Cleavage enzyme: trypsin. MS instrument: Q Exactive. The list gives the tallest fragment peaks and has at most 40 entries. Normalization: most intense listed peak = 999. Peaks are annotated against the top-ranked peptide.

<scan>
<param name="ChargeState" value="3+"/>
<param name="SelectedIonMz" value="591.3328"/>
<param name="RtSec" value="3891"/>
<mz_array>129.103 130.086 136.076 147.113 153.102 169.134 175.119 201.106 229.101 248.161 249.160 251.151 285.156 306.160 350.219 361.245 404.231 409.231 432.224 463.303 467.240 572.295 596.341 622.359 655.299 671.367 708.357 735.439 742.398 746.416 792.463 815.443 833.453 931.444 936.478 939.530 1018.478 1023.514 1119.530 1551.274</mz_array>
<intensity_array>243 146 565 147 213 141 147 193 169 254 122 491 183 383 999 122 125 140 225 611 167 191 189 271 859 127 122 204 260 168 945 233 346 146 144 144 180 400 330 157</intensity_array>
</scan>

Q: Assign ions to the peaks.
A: y1-H2O at 129.103, y1-NH3 at 130.086, y1 at 147.113, y2 at 248.161, b2 at 251.151, internal GLN at 285.156, b3 at 350.219, y3 at 361.245, internal FGLN at 432.224, b4 at 463.303, y5 at 622.359, y6 at 735.439, b7 at 746.416, y7 at 792.463, b8-H2O at 815.443, b8 at 833.453, y8 at 939.530

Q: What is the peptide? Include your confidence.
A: LHVLPADSFGLNFITK
Confidence in the match: 99%

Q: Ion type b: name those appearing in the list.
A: b2, b3, b4, b7 and b8.

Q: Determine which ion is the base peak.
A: The m/z 350.219 peak is b3, meaning the first 3 residues (LHV), charge 1+.

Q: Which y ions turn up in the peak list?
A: y1, y2, y3, y5, y6, y7 and y8.